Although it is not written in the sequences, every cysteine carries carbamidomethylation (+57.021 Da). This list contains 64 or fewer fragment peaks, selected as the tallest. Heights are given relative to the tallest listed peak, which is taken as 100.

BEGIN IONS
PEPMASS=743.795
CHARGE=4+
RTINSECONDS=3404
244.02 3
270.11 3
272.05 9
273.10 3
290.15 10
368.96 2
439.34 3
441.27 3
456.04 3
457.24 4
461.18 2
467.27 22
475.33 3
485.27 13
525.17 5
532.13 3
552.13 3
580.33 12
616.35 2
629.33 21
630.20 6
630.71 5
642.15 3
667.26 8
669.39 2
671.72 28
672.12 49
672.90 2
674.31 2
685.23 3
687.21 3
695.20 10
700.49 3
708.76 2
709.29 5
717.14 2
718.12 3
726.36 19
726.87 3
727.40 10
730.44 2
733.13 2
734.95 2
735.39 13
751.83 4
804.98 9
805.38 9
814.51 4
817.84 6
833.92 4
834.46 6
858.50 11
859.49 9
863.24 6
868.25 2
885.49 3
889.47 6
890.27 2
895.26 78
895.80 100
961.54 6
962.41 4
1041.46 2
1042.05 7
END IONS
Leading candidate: ECPSSCGLCSTVCQDHEESCKGWAK
How sure: 90%
Monoisotopic mass: 2971.1663 Da; Intensity explained: 22%; Bond coverage: 5 of 24; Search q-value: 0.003; Source protein: ShKT domain-containing protein (AB1Y20_021175, A0AB34JKS4); Position in protein: 204-228; Species: Prymnesium parvum; Measured neutral mass: 2971.151 Da; Order not fixed by the main ion series: E1-C2, P3-L8, S10-V12, C13-K21, G22-K25
Fragment ions: 272.05 b2-H2O | 290.15 b2 | 461.18 y4 | 804.98 b14-H2O++ or y20+++ | 817.84 y13++ | 858.50 y14-H2O++ | 895.26 y23+++ | 961.54 y16++ | 1041.46 y17++

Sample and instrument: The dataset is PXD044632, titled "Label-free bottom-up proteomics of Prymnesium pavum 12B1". The sample was sourced from Prymnesium parvum. Digestion enzyme: trypsin. Fragment spectra were generated by CID and measured on Orbitrap Fusion. Fragment m/z values are accurate only to about 0.5.